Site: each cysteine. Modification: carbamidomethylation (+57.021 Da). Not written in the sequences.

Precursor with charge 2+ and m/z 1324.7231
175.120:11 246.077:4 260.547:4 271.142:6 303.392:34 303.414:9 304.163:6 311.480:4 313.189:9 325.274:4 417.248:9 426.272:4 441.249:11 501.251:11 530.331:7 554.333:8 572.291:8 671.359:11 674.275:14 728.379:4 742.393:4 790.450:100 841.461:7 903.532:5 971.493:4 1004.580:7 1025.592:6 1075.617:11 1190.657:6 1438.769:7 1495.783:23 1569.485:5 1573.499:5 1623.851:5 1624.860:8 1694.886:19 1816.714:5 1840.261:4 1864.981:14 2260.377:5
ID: IGIAAQMVGLAQGTFDATIPYLLER [90%]
Molecular formula: C120H194N30O35S
Calculated mass: 2647.4044 Da
Precursor mass error: +10.3 ppm
Backbone bonds with an ion: 17 of 24
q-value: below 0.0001
Fragment matches:
- 790.45: y6
- 1495.78: y13
- 1694.89: y15
- 1864.98: y17
- 1075.62: y9
- 175.12: y1
- 417.25: y3
- 313.19: int(LAQ)
- 1624.86: y14+i
- 554.33: b6
- 1004.58: y8
- 530.33: y4
- 841.46: b9
- 1438.77: y12
- 1025.59: b11
- 271.14: int(AAQ)
- 304.16: y2
- 1190.66: y10
- 903.53: y7
- 1623.85: y14
- 426.27: b5

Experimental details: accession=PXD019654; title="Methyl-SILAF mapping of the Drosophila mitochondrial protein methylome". Sample organism: Drosophila melanogaster. Cleaved with trypsin. For these spectra the fragmentation method was HCD.